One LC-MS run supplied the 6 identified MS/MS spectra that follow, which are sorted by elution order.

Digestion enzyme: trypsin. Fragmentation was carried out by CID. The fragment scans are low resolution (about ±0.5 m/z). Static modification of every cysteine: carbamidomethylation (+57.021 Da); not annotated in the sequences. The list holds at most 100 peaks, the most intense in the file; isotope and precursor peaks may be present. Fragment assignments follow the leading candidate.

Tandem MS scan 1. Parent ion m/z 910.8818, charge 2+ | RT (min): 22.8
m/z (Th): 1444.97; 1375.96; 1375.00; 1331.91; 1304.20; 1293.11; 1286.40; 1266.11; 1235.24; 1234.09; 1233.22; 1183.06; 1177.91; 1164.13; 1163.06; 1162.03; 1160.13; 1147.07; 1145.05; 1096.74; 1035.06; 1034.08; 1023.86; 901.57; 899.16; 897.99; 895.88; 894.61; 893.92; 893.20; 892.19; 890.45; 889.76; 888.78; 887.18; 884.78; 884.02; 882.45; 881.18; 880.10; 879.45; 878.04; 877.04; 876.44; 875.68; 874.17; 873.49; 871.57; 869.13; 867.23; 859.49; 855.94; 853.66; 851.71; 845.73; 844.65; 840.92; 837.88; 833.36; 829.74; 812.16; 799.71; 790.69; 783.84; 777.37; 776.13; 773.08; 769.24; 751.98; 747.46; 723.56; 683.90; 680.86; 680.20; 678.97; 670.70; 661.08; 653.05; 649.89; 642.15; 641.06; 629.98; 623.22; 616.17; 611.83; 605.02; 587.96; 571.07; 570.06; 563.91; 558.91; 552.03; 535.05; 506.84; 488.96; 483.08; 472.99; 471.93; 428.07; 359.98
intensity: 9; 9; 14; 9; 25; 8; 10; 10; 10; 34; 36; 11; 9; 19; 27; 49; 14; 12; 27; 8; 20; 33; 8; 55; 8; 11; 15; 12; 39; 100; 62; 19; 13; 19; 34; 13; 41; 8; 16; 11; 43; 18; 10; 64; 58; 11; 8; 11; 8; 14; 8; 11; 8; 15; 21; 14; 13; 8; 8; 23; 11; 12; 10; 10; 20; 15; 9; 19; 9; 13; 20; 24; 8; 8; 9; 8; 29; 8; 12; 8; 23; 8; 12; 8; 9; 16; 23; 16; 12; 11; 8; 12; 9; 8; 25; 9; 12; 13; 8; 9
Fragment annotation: y3 +NAR 359.98, y4 +E 488.96, y6 +GD 661.08, y7 +D 776.13, y9 +EE 1034.08, y10 +Q 1162.03, y11 +A 1233.22, y12 +A 1304.20, y12^2+ 653.05, y17^2+ 867.23, b7 587.96, b12 1160.13, y4-NH3 471.93, b5-H2O 428.07, b7-H2O 570.06, b8-H2O 641.06, p-H2O^2+ 901.57, b8-H2O isotope 642.15, y9 isotope 1035.06, y10 isotope 1163.06, y11 isotope 1234.09
Peptide: SGTAEAAAQEEDGDENAR
P(correct): 99%

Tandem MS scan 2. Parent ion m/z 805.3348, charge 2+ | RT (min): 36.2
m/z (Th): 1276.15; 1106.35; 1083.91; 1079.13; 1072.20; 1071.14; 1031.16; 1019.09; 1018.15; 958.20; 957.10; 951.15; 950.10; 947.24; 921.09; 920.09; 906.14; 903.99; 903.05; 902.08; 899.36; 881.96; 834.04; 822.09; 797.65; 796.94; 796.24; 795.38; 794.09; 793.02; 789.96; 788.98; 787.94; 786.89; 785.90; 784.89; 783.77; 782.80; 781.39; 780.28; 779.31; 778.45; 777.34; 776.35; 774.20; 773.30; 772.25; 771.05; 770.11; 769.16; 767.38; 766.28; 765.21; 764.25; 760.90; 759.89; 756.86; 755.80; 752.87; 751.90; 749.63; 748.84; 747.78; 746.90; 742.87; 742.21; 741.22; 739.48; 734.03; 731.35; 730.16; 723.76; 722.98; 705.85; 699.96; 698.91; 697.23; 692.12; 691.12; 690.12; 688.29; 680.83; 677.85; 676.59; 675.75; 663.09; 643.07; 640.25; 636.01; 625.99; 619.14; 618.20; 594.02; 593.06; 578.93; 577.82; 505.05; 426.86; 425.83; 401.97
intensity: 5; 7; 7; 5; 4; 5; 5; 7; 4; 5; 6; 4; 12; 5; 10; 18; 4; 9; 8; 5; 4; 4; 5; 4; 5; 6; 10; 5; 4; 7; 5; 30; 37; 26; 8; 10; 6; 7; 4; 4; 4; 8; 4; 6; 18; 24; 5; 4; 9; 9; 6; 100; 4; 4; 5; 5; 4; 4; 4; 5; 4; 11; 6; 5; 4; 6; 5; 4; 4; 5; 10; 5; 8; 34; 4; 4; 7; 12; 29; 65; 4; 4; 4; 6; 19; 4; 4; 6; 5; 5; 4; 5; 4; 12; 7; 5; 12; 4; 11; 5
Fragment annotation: y5 593.06, y6 +P 690.12, y8 +DV 903.99, y9 +N 1018.15, b5 705.85, b7 +DV 920.09, b7-H2O 902.08, b7-NH3 903.05, p-H2O^2+ 796.24, y5 isotope 594.02, y6 isotope 691.12, b7 isotope 921.09
Peptide: WM[Oxidation]EENDVPGM[Oxidation]VDR
P(correct): 98%

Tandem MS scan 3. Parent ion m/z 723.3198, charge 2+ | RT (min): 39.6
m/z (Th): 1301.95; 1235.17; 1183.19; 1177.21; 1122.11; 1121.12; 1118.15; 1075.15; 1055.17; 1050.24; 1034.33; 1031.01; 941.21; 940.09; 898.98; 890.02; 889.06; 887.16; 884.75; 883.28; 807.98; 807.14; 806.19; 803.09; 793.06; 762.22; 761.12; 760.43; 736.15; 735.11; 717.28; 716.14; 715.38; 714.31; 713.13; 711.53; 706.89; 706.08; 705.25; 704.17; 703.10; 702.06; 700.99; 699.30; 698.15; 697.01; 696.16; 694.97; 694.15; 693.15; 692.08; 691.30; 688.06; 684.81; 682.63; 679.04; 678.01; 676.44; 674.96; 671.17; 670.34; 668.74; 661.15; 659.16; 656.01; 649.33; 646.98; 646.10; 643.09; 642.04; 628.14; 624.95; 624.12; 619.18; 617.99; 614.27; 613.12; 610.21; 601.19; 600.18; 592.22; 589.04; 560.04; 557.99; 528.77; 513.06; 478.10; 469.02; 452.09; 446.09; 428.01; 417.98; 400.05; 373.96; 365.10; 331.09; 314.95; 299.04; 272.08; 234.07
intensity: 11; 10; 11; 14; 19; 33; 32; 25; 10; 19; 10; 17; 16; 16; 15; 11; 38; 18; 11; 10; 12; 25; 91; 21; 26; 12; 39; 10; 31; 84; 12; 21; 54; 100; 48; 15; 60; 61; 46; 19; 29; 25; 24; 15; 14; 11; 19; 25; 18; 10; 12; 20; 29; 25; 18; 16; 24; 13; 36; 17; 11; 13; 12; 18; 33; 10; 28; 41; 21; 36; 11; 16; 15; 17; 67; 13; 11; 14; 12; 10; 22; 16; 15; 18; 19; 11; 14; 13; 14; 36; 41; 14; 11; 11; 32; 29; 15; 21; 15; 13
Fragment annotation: y2 +SK 234.07, y3 +M 365.10, y6 +EVI 706.08, y4 or a5 478.10, p-H2O^2+ 714.31
Peptide: FDGADM[Oxidation]SEVIMSK
P(correct): 90%

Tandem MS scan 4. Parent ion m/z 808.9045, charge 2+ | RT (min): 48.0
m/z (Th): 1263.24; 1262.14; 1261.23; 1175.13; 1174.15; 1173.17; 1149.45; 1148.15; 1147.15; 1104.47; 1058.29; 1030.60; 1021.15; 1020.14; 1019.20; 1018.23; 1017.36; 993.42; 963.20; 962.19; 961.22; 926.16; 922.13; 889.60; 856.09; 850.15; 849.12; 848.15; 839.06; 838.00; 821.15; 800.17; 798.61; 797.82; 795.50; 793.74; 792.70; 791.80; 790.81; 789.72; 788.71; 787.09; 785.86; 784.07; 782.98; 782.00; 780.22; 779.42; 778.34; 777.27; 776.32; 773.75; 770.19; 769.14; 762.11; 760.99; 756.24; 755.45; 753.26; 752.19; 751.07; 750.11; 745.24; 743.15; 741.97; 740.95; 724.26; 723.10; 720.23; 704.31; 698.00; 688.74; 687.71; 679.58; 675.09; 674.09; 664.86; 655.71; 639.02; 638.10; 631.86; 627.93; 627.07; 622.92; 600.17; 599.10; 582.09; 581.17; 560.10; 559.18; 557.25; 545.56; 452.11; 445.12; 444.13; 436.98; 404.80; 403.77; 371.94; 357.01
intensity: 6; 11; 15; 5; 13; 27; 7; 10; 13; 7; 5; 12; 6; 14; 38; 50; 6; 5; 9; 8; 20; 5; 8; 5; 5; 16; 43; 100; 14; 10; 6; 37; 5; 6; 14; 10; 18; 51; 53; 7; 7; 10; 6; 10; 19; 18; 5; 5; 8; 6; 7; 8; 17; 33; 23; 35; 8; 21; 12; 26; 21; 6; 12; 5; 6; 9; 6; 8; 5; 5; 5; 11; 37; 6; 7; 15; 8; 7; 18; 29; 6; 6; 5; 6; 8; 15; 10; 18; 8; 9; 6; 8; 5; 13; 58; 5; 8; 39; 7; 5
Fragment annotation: y4 444.13, y5 +D 559.18, y6 +D 674.09, y7 +S 760.99, y8 +S 848.15, y9 +L 961.22, y10 +G 1018.23, y12 +NE 1261.23, y13^2+ +L 687.71, b5 599.10, b7 +GL 769.14, b10 +SSD 1058.29, b11 +D 1173.17, b4-H2O 452.11, b6-H2O 638.10, b7-H2O 751.07, b7-NH3 752.19, b9-NH3 926.16, y4 isotope 445.12, b5 isotope 600.17, y6 isotope 675.09, b7-NH3 isotope 753.26, b7 isotope 770.19, y8 isotope 849.12, y9 isotope 962.19, y10 isotope 1019.20, b11 isotope 1174.15, y12 isotope 1262.14
Peptide: ELLNEGLSSDDPSIK
P(correct): 99%

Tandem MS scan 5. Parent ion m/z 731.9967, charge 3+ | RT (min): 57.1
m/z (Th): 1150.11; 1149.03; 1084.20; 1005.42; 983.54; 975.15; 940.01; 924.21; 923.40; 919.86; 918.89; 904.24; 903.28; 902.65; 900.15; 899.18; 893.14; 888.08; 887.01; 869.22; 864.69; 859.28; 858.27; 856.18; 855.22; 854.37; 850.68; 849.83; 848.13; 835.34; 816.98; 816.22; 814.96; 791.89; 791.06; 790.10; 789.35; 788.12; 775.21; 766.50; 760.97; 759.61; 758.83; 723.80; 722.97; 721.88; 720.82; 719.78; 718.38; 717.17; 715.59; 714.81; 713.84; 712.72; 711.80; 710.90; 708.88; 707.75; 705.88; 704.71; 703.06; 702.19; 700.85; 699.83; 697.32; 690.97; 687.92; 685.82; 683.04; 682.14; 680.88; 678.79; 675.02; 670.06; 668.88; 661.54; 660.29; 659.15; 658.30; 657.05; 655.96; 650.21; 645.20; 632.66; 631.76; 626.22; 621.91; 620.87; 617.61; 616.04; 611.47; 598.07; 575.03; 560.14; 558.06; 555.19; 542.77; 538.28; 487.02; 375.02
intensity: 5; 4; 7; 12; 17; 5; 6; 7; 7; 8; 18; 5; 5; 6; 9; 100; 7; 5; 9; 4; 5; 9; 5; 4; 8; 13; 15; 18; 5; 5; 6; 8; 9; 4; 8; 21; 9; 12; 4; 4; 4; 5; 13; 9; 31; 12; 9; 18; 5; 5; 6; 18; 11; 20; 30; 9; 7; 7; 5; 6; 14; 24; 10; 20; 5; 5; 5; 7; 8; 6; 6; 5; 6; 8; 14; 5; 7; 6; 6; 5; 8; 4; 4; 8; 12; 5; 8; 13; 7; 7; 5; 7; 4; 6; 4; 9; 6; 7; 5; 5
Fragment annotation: y12^2+ 668.88, y14^2+ +IE 790.10, y15^2+ +E 854.37, y16^2+ +E 918.89, y17^2+ +E 983.54
Peptide: DLEEEIENM[Oxidation]GGHLNAYTSR
P(correct): 90%

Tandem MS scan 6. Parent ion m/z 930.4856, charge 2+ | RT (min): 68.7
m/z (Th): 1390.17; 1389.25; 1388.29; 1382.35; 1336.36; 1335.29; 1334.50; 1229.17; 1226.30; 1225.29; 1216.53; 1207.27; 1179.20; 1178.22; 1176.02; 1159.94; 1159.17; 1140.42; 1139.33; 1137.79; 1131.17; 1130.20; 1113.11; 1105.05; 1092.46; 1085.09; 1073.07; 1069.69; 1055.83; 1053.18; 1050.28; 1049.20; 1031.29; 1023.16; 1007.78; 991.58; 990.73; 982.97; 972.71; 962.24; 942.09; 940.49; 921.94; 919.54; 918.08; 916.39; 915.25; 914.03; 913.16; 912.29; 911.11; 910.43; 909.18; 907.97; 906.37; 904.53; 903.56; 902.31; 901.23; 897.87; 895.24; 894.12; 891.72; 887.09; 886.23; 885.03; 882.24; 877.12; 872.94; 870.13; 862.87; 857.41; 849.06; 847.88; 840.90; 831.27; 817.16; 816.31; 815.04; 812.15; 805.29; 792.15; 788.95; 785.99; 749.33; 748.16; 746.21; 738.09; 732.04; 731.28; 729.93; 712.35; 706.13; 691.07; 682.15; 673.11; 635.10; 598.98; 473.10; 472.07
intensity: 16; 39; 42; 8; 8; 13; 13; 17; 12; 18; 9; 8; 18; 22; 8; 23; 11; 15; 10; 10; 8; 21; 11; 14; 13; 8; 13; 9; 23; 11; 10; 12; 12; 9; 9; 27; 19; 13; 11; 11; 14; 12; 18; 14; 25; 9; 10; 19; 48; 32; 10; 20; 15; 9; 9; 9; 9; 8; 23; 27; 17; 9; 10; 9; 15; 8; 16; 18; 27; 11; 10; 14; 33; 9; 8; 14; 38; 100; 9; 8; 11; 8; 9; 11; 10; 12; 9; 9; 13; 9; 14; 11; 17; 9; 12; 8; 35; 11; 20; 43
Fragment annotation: y4 472.07, y5 +Y 635.10, y6 +L 748.16, y7 +E 877.12, y9 +AT 1049.20, y10 +E 1178.22, y12 +GV 1334.50, y15^2+ +PSL 816.31, b7 682.15, b9 +EA 882.24, b12 +TEL 1225.29, b13 +Y 1388.29, b12-H2O 1207.27, y9 isotope 1050.28, y10 isotope 1179.20, b12 isotope 1226.30, b13 isotope 1389.25
Peptide: IDPSLGVEATELYPDIK
P(correct): 99%